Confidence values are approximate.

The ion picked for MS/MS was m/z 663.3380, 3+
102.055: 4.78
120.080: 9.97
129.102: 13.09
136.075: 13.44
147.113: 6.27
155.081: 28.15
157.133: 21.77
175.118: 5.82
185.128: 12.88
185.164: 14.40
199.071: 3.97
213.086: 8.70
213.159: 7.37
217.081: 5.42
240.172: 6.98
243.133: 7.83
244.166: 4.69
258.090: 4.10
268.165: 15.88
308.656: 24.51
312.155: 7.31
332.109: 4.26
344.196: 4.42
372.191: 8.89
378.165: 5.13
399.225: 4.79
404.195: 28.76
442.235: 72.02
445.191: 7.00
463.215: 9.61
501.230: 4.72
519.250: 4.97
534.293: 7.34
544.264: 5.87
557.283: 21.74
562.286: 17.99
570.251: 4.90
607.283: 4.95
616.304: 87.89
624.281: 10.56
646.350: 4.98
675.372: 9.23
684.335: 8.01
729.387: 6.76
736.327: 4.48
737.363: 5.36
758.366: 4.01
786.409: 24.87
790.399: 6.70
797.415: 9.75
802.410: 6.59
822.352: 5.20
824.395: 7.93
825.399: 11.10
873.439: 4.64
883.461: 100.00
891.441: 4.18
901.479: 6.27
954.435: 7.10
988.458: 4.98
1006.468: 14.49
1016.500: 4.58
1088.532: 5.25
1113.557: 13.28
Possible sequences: {"ALYDVLDTDVPGLPQSER": "almost certain"}
Modified residues: none; Elemental formula: C87H138N22O31; Calculated mass: 1986.9898 Da; Order not shown by the fragments: A1-L2, Y3-D4, Q15-E17
Fragment annotation: 883.46 (y8) | 616.30 (y5) | 442.24 (y8^2) | 155.08 (internal PG) | 786.41 (y7) | 308.66 (y5^2) | 157.13 (a2) | 562.29 (b5) | 268.17 (internal PGL) | 1006.47 (b9) | 185.16 (internal VL-28) | 136.08 (immonium Y) | 185.13 (b2) | 463.22 (b4) | 675.37 (b6) | 213.16 (internal VL) | 534.29 (a5) | 312.16 (internal DVP) | 445.19 (internal LDTD) | 729.39 (y6) | 790.40 (b7) | 175.12 (y1) | 217.08 (internal DT) | 378.17 (internal YDV) | 988.46 (b9-18) | 519.25 (y4) | 102.06 (immonium E) | 873.44 (b8-18) | 332.11 (internal DTD) | 891.44 (b8) | 199.07 (internal DT-18)

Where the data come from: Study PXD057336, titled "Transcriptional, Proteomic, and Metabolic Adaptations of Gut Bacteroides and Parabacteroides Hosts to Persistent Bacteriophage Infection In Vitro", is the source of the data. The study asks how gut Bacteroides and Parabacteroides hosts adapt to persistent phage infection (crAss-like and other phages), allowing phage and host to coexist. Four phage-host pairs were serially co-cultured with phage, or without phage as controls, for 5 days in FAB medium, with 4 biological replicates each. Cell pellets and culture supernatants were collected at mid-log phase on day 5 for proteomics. Proteins were digested with trypsin. The instrument in this experiment was Orbitrap Exploris 480; ions were fragmented by HCD.